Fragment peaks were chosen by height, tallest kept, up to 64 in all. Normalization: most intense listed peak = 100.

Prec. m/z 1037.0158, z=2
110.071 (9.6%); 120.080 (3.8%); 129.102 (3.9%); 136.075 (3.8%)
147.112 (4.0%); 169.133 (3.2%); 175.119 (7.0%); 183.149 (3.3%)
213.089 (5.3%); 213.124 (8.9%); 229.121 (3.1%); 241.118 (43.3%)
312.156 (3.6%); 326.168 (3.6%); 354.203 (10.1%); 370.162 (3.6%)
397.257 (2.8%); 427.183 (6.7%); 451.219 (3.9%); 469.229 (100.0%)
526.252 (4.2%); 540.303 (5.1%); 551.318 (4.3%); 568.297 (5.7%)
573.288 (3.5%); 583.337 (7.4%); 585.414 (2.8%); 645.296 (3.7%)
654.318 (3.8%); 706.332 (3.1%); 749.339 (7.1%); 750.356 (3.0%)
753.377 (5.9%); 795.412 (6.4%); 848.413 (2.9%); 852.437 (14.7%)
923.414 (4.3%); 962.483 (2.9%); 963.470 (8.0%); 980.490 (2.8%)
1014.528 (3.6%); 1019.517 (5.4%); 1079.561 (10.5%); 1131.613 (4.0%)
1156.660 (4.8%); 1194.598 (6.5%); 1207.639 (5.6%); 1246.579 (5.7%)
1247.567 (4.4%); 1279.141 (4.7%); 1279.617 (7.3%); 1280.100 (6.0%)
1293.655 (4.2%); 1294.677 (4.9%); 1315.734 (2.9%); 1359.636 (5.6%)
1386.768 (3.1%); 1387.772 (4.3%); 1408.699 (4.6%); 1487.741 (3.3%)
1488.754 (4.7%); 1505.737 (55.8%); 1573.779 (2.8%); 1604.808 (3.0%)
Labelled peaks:
147.112 → y1 +K
397.257 → y3 +HL
583.337 → y4 +W
795.412 → y6 +PD
852.437 → y7 +G
980.490 → y8 +Q
1079.561 → y9 +V
1194.598 → y10 +D
1293.655 → y11 +V
1408.699 → y12 +D
1505.737 → y13 +P
753.377 → y13^2
1604.808 → y14 +V
241.118 → b2 +(+26)-VD
354.203 → b3 +I
469.229 → b4 +D
568.297 → b5 +V
129.102 → y1-H2O
962.483 → y8-H2O
963.470 → y8-NH3
1487.741 → y13-H2O
451.219 → b4-H2O
213.124 → a2
540.303 → a5
213.089 → internal PD
229.121 → internal DI
312.156 → internal DVP
427.183 → internal DVPD
526.252 → internal PDVDV
110.071 → imm H
1488.754 → y13-H2O+i
Best candidate: (+26)-VDIDVPDVDVQGPDWHLK, very likely, 85%
Modified residues: an acetaldehyde adduct on the N-terminus
Monoisotopic mass: 2072.0215 Da
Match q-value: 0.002
Source protein: AHNAK nucleoprotein (AHNAK, A0A3Q1NE82)
Measured neutral mass: 2072.017 Da
Residues the ladder does not order: V1-D2, P13-D14, H16-L17

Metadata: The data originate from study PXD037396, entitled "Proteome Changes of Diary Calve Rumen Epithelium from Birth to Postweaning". Taxonomy: Bos taurus. Sample conditions: strain: Holstein; material: rumen epithelium. Digest: trypsin. Acquisition: HCD on Q Exactive HF.